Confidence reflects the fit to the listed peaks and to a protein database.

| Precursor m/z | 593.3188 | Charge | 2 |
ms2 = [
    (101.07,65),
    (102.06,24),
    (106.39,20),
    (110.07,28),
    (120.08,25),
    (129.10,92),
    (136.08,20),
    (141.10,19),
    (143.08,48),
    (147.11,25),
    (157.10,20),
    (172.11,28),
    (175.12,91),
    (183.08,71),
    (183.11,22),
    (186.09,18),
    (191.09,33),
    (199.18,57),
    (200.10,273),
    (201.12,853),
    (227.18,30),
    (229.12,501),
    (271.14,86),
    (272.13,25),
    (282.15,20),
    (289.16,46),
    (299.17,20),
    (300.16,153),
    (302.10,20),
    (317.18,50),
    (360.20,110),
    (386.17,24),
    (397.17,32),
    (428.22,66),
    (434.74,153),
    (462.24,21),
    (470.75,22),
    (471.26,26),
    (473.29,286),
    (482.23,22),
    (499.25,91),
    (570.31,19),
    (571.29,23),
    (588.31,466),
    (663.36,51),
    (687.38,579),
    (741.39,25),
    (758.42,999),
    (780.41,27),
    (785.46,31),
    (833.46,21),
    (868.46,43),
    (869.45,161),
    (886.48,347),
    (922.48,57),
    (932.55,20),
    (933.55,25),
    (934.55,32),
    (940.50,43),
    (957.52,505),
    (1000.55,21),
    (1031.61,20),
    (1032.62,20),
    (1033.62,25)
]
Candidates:
1) DIAQAVDLANR (confidence 0.99)
Modifications: none
Formula: C49H84N16O18
Precursor error: +6.8 ppm
Matched intensity: 85%
Bond coverage: 9 of 10
Protein match: Histidinol dehydrogenase (hisD, A0A1M6IUS5)
Residues: 310-320
Observed mass: 1184.623 Da
Order not fixed by the main ion series: D1-I2
Explained peaks: 175.12 is y1, 289.16 is y2, 360.20 is y3, 473.29 is y4, 588.31 is y5, 687.38 is y6, 758.42 is y7, 886.48 is y8, 957.52 is y9, 229.12 is b2, 300.16 is b3, 428.22 is b4, 499.25 is b5, 272.13 is y2-NH3, 571.29 is y5-NH3, 741.39 is y7-NH3, 868.46 is y8-H2O, 869.45 is y8-NH3, 434.74 is y8-H2O²⁺, 940.50 is y9-NH3, 470.75 is y9-NH3²⁺, 282.15 is b3-H2O, 482.23 is b5-NH3, 201.12 is a2, 471.26 is a5, 172.11 is int(AQ-CO), 186.09 is int(AN), 200.10 is int(AQ), 271.14 is int(AQA), 299.17 is int(QAV), 101.07 is Q immonium

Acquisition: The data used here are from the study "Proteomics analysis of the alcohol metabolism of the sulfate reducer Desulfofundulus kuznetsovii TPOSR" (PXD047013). The specimen is from Desulfofundulus sp. TPOSR. Enzyme used for proteolysis: trypsin. The measurements used Orbitrap Exploris 480 as the mass spectrometer and HCD for fragmentation.